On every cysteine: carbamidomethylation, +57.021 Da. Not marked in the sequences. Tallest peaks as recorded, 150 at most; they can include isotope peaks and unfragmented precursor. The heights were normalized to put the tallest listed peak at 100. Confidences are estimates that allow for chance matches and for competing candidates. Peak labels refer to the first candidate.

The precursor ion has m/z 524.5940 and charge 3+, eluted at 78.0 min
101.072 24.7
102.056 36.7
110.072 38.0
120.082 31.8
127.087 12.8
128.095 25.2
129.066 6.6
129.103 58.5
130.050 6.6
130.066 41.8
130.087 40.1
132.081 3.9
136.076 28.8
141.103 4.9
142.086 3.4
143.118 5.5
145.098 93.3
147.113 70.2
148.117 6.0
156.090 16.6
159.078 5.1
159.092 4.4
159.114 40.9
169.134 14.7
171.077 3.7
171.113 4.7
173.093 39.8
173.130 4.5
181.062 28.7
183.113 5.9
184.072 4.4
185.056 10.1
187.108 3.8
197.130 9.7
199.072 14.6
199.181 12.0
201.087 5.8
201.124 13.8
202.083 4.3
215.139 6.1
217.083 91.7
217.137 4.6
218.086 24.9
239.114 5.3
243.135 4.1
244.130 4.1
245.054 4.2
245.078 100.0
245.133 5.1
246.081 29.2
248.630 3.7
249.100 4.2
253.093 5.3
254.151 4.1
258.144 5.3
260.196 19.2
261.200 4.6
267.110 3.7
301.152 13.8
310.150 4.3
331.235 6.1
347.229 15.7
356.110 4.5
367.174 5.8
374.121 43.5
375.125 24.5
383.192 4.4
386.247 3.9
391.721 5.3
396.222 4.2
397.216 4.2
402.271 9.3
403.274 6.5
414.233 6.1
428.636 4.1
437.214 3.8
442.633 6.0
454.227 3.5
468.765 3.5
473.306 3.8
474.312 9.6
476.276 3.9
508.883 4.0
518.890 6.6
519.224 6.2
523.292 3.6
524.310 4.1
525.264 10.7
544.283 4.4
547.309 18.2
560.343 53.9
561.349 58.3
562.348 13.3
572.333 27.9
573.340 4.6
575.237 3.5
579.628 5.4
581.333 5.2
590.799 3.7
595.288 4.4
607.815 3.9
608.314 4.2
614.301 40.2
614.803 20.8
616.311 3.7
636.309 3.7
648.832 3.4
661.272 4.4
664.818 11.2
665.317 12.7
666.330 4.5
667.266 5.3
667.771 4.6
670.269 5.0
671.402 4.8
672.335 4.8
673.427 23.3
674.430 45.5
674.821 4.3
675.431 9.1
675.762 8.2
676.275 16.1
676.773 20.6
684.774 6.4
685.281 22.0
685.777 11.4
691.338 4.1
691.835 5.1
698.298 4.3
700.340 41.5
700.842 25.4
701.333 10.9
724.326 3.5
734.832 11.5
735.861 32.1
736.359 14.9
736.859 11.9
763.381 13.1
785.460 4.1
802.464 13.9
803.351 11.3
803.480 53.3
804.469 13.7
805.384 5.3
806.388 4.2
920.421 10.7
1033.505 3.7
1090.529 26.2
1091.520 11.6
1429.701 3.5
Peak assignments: {"147.113": "y1 +K", "260.196": "y2 +L", "347.229": "y3 +S", "476.276": "y4 +E", "547.309": "y5 +A", "920.421": "y8 +DEE", "1033.505": "y9 +L", "1090.529": "y10 +G", "614.301": "y11++ +H", "664.818": "y12++ +T", "700.340": "y13++ +A", "735.861": "y14++ +A", "173.093": "b2 +TA", "244.130": "b3 +A", "129.103": "y1-H2O", "130.087": "y1-NH3", "691.338": "y13-H2O++", "691.835": "y13-NH3++", "145.098": "a2", "310.150": "internal-ATH", "367.174": "internal-ATHG", "102.056": "imm E", "110.072": "imm H", "148.117": "y1 isotope", "261.200": "y2 isotope", "614.803": "y11++ isotope", "665.317": "y12++ isotope", "700.842": "y13++ isotope", "736.359": "y14++ isotope", "736.859": "y14++ 2nd isotope"}
First choice: TAATHGLDEEAESLK, high
Modifications: none; Molecular formula: C65H106N18O27; Calculated mass: 1570.7475 Da; Precursor mass error: +8.1 ppm; Backbone bonds with an ion: 12 of 14; Taxon: Homo sapiens; Precursor neutral mass: 1570.760 Da; Stretches of unproven order: D8-E10
Looks chimeric with: DEEISAAAIK (2+), giving b2 245.078, y3 331.235, b3 374.121, y4 402.271, y5 473.306, y6 560.343, y7 673.427, y8 802.464

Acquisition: The biological material was derived from Homo sapiens. The sample: material: colorectal tissue, microdissected cells (FFPE); clinical group: adenoma. The data were collected using HCD fragmentation.